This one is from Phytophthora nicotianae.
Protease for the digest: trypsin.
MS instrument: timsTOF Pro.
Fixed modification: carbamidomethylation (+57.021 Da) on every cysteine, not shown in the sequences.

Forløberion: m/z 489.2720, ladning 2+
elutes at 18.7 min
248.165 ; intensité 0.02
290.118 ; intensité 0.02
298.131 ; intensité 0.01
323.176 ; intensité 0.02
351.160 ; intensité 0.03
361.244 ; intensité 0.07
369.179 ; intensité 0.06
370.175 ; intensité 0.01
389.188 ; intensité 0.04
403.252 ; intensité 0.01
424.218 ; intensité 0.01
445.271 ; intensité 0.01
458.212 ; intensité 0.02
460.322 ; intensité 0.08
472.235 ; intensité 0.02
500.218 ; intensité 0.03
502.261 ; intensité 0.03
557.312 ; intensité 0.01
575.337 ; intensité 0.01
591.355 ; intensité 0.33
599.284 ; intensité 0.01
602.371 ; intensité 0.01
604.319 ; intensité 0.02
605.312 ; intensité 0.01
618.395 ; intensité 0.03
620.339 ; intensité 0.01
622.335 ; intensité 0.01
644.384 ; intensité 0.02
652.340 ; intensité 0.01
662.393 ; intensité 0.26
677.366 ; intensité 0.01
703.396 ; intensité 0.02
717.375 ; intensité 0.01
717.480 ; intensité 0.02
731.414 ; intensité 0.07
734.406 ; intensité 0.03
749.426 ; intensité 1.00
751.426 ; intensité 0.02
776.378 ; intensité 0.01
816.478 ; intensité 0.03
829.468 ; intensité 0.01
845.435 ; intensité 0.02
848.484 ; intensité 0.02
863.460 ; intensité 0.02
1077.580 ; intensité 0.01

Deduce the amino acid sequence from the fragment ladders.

Precursor: m/z 489.2720; charge: 2+; neutral mass: 976.529 Da.

Start at 19.018 (water plus a proton) and follow the y series from the C-terminus:
y2 248.165: +229.147 = a gap that fits K + T (order open)
y3 361.244: +113.079 = L/I
y4 460.322: +99.078 = V
y5 591.355: +131.033 = M
y6 662.393: +71.038 = A
y7 749.426: +87.033 = S
y8 848.484: +99.058 = V
From the final y ion to the whole peptide (MH+): 129.05 = E

Reading, N- to C-terminus: EVSAMVL[229.147 Da] (unresolved stretches are given as masses). L stands for leucine or isoleucine, which have the same mass.

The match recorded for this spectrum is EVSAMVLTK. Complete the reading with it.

229.147: TK, 229.143 by calculation
The peptide's calculated mass is 976.526 Da.

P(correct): 99%
Fragment annotation: y2 248.165, internal SAM 290.118, y3 361.244, b4-H2O 369.179, internal VSAM 389.188, y4 460.322, b5-H2O 500.218, y5 591.355, b6-H2O 599.284, y6-H2O 644.384, y6 662.393, y7-H2O 731.414, y7 749.426, y8 848.484